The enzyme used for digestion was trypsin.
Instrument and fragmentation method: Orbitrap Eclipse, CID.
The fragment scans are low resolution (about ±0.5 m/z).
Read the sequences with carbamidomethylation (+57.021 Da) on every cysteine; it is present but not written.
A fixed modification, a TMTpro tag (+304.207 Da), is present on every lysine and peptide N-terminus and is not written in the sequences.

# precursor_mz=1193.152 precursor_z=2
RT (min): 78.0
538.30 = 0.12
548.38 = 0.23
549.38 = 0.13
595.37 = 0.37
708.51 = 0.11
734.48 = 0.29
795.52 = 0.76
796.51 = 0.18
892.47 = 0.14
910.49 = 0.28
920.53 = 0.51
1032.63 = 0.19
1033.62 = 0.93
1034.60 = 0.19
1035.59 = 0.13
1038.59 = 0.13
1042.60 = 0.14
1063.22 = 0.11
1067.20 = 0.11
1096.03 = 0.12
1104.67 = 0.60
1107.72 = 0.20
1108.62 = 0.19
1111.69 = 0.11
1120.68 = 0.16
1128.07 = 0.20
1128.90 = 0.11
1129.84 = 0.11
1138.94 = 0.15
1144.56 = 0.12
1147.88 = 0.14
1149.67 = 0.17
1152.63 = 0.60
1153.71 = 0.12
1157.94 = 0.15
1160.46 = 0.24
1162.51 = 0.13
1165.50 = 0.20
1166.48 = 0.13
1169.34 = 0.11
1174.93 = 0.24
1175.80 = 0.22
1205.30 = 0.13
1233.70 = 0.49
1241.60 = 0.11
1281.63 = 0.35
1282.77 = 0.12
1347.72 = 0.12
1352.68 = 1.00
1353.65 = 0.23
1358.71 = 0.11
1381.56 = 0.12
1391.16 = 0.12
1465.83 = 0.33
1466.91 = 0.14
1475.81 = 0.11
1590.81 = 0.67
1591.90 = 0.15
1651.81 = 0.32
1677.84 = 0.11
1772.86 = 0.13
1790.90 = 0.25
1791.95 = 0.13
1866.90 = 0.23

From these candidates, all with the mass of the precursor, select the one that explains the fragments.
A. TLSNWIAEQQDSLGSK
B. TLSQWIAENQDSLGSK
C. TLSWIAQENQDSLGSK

TLSQWIAENQDSLGSK, listed as B.

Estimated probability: 99%
Identified fragments:
* 538.30 = y2
* 595.37 = y3
* 708.51 = y4
* 734.48 = b4
* 795.52 = y5
* 796.51 = y5 isotope
* 892.47 = y6-H2O or a5
* 910.49 = y6
* 920.53 = b5
* 1033.62 = b6
* 1034.60 = b6 isotope
* 1038.59 = y7
* 1104.67 = b7
* 1152.63 = y8
* 1153.71 = y8 isotope
* 1233.70 = b8
* 1281.63 = y9
* 1282.77 = y9 isotope
* 1347.72 = b9
* 1352.68 = y10
* 1353.65 = y10 isotope
* 1465.83 = y11
* 1466.91 = y11 isotope
* 1475.81 = b10
* 1590.81 = b11
* 1591.90 = b11 isotope
* 1651.81 = y12
* 1677.84 = b12
* 1772.86 = b13-H2O
* 1790.90 = b13
* 1791.95 = b13 isotope
* 1866.90 = y14